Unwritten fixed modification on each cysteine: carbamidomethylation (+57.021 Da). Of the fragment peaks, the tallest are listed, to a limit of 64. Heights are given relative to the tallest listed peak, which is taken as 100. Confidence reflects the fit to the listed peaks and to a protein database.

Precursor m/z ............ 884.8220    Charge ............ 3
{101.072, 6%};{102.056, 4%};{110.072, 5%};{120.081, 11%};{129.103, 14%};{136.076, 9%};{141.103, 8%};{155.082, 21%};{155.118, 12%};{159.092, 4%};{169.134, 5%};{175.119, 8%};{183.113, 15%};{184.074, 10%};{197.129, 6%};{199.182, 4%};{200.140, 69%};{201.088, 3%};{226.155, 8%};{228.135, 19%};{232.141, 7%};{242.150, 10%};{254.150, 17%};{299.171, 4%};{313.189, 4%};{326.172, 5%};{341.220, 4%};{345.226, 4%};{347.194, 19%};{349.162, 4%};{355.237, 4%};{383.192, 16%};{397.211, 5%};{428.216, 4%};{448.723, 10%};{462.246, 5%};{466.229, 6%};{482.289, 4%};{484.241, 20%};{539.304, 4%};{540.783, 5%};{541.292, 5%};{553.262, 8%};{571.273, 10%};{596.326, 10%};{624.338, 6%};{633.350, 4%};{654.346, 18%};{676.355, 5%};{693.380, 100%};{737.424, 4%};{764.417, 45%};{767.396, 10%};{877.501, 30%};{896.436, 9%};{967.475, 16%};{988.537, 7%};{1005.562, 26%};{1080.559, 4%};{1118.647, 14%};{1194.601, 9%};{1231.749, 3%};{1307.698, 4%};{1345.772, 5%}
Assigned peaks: no assignments
Best hit: unknown
Precursor neutral mass: 2651.444 Da

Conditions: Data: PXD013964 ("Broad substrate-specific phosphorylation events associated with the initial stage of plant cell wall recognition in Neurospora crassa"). The specimen is from Neurospora crassa. The sample: strain: FGSC 2489; genotype: wild type; medium: Vogel's salts, pre-grown on 2% sucrose; treatment: D-galacturonic acid + L-rhamnose; dose: 1 mM each; time: 2 minute. Proteolysis: trypsin. MS instrument: Q Exactive.